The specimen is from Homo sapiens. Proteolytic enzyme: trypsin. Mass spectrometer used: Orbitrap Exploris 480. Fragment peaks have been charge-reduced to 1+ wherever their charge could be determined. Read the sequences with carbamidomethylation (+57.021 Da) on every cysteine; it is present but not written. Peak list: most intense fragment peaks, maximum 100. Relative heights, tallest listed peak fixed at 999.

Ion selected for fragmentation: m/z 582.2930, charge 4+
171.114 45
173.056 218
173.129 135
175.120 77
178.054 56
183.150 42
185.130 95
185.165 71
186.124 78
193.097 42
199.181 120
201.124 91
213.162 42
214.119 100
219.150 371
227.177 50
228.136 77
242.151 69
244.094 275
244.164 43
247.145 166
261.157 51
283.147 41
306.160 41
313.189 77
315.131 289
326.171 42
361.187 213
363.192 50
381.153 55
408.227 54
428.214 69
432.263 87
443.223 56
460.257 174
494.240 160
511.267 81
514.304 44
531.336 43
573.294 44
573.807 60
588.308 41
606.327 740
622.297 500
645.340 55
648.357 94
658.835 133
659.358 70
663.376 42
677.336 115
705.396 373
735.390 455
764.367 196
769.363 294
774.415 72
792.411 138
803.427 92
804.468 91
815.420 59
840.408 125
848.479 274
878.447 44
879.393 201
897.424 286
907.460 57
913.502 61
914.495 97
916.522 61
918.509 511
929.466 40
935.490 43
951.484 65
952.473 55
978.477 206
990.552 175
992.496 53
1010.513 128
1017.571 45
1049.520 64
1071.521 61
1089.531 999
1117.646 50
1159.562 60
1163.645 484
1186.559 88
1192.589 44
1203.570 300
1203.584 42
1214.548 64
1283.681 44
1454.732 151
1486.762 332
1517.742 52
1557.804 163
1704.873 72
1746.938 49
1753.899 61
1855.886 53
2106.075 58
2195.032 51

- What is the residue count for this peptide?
  Number of residues: 20.

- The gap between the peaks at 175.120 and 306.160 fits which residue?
  That is a gap of 131.040, so it matches methionine (M) (residue mass 131.040).

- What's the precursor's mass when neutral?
  2325.143 Da, the result of (m/z minus 1.00728) times 4.

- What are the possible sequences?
  HQDLQFAGLLNPLDSPHHMR
Probability correct: 99%

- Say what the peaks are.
  1089.531 is y_9+; 622.297 is b_5+; 1486.762 is y_13+; 1203.570 is y_10+; 769.363 is b_6+; 897.424 is b_8+; 879.393 is y_7+; 764.367 is y_6+; 460.257 is int LQFA; 1557.804 is y_14+; 494.240 is b_4+; 658.835 is y_11++; 1010.513 is b_9+; 840.408 is b_7+; 677.336 is y_5+; 1186.559 is y_10-NH3+; 175.120 is y_1+; 1704.873 is y_15+; 242.151 is int AGL; 1071.521 is y_9-H2O+; 443.223 is y_3+; 381.153 is b_3+; 992.496 is b_9-H2O+; 326.171 is int PLD; 306.160 is y_2+

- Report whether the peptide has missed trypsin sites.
  No missed sites.

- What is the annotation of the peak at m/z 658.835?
  At m/z 658.835: y_11++, corresponding to the last 11 residues (LNPLDSPHHMR), charge 2+.